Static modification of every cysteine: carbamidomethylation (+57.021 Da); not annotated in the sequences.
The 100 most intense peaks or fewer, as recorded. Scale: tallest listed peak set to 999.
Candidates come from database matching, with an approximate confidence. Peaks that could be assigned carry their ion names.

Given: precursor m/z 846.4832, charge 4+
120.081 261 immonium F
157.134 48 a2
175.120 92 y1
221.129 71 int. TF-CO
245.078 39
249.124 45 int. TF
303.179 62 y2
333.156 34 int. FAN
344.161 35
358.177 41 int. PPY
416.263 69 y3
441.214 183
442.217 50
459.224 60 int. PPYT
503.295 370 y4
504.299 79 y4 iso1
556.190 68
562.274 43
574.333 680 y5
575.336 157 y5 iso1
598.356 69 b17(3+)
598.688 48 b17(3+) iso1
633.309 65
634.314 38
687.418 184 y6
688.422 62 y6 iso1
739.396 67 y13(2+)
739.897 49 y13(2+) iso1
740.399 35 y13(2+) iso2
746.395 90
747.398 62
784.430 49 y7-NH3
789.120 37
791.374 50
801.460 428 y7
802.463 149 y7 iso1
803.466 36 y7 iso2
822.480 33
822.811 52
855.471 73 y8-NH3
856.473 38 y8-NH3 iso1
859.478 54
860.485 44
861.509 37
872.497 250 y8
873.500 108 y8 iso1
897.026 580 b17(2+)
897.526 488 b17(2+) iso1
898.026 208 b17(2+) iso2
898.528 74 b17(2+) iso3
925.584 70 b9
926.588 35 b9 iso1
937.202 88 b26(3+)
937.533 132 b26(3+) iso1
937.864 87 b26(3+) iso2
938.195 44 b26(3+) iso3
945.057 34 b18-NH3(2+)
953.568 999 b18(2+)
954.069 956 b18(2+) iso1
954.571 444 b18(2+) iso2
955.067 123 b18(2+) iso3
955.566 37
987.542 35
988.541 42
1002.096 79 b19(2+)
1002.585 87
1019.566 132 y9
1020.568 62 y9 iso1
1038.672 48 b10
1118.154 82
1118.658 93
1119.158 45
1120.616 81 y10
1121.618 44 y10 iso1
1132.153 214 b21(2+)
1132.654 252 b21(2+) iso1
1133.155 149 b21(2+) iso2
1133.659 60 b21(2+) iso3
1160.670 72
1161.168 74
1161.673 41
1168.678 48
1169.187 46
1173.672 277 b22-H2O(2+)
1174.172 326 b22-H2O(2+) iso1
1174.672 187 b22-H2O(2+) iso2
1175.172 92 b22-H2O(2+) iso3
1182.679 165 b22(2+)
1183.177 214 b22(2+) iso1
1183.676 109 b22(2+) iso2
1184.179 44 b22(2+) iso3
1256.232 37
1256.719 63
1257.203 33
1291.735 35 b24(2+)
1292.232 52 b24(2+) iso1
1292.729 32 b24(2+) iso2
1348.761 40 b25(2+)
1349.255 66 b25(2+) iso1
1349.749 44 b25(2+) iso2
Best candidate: ALGSLRTLLLQGNALRDLPPYTFANLASLQR, 99%
Modified residues: none | Chemical formula: C152H252N44O43 | Error: +4.5 ppm | Intensity explained: 86% | Protein: Transforming growth factor beta activator LRRC32 (LRRC32, Q14392) | Position in protein: 384-414 | Neutral mass: 3381.904 Da

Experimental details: The sample comes from Homo sapiens. The protein sample was treated with trypsin for digestion. Precursors were fragmented using HCD.